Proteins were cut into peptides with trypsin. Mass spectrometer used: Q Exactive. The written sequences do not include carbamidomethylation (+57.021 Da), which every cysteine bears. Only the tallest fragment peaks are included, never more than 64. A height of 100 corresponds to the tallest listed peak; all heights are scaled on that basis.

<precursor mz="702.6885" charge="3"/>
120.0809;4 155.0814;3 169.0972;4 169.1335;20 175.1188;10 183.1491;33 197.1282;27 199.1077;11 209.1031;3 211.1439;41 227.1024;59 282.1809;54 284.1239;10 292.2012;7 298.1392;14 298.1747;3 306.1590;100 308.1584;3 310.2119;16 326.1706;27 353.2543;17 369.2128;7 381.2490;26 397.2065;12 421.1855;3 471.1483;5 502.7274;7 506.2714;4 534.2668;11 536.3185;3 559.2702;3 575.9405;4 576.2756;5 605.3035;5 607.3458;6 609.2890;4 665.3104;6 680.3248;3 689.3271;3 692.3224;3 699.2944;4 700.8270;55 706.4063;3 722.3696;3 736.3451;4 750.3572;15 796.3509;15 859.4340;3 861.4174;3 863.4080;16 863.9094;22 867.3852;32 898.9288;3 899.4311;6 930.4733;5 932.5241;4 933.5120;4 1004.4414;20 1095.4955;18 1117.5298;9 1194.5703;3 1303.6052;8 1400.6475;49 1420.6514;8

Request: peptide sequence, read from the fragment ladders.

The neutral mass is 2105.044 Da for the 3+ precursor at m/z 702.6885.

y ions read from the C-terminal end; the starting point is water plus a proton (19.018):
y1 175.1188: +156.1010 = R
y2 306.1590: +131.0402 = M
y3 421.1855: +115.0265 = D
y4 534.2668: +113.0813 = L/I
y5 665.3104: +131.0436 = M
y6 796.3509: +131.0405 = M
y7 867.3852: +71.0343 = A
y8 1004.4414: +137.0562 = H
y9 1117.5298: +113.0884 = L/I
y(n) 1303.6052: +186.0754 = a mass that would fit W, or A + D, or E + G
y(n) 1400.6475: +97.0423 = P
Beyond the last y ion, up to the whole peptide (MH+): 705.40 = a stretch that the mass alone does not identify

For the b series, read from the N-terminus and start from a proton (1.007):
b2 197.1282: +196.1209 = a mass that would fit P + V
b3 310.2119: +113.0837 = L/I
b4 381.2490: +71.0371 = A
b6 607.3458: +226.0968 = a mass that would fit E + P
b7 706.4063: +99.0605 = V

What the steps support is <gap 196.1209>LA<gap 226.0968>VP<gap 186.0754>LHAMMLDMR; they leave the rest open. L is written for L/I.

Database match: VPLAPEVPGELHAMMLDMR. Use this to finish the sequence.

- VP: calculated 196.121, observed 196.1209
- PE: calculated 226.095, observed 226.0968
- GE: calculated 186.064, observed 186.0754
Calculated mass 2105.047 Da; observed 2105.044 Da.

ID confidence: confident
Explained peaks: 306.16 is y2, 227.10 is internal-PE, 700.83 is y12(2+), 282.18 is internal-PLA, 1400.65 is y12, 211.14 is internal-PL, 183.15 is internal-PL-CO, 867.39 is y7, 326.17 is internal-PEV, 197.13 is b2, 381.25 is b4, 863.91 is y15(2+) iso1, 169.13 is a2, 1004.44 is y8, 353.25 is a4, 863.41 is y15(2+), 310.21 is b3, 796.35 is y6, 750.36 is y13(2+), 298.14 is internal-APE, 397.21 is internal-APEV, 199.11 is internal-PE-CO, 534.27 is y4, 175.12 is y1, 284.12 is internal-PGE, 1117.53 is y9, 1303.61 is y11, 502.73 is y8(2+), 292.20 is b3-H2O, 607.35 is b6, 665.31 is y5, 605.30 is internal-PGELHA, 169.10 is internal-AP, 609.29 is internal-PEVPGE, 559.27 is y9(2+), 155.08 is internal-PG, 308.16 is internal-PEV-H2O, 706.41 is b7, 209.10 is internal-HA, 898.93 is y16(2+), 421.19 is y3